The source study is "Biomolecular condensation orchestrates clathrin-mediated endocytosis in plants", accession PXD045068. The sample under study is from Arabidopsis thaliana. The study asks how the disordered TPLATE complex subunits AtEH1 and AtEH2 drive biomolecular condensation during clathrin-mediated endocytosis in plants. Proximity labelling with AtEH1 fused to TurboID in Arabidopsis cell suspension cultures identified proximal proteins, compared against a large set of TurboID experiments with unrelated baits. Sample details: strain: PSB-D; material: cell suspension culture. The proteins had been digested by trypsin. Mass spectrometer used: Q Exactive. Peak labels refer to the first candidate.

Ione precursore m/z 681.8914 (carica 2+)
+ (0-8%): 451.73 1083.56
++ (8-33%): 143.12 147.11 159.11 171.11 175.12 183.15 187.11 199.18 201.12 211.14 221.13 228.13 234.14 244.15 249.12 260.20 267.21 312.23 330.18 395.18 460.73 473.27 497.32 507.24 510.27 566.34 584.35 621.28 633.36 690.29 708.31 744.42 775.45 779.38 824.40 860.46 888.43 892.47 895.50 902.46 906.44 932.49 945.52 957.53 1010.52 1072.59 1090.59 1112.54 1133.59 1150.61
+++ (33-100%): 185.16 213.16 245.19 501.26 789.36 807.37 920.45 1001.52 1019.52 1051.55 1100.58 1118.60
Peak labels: 159.11: SV-28 internal, 185.16: a(2), 187.11: SV internal, 213.16: b(2), 245.19: y(2), 312.23: b(3), 501.26: b(10)-18^2, 510.27: b(10)^2, 633.36: b(6), 932.49: b(9), 1001.52: b(10)-18, 1019.52: b(10), 1051.55: y(10), 1090.59: a(11), 1100.58: b(11)-18, 1118.60: b(11), 1133.59: y(11)-17, 1150.61: y(11)
Plausible peptides:
  LVVPSHGQNSVLL - 99%
PTMs: none; Molecular formula: C61H103N17O18; Calculated mass: 1361.7667 Da; Cleavages seen: 6 of 12; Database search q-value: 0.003; Cleavage: one end was not made by the enzyme; Stretches of unproven order: L1-V2, P4-H6, G7-N9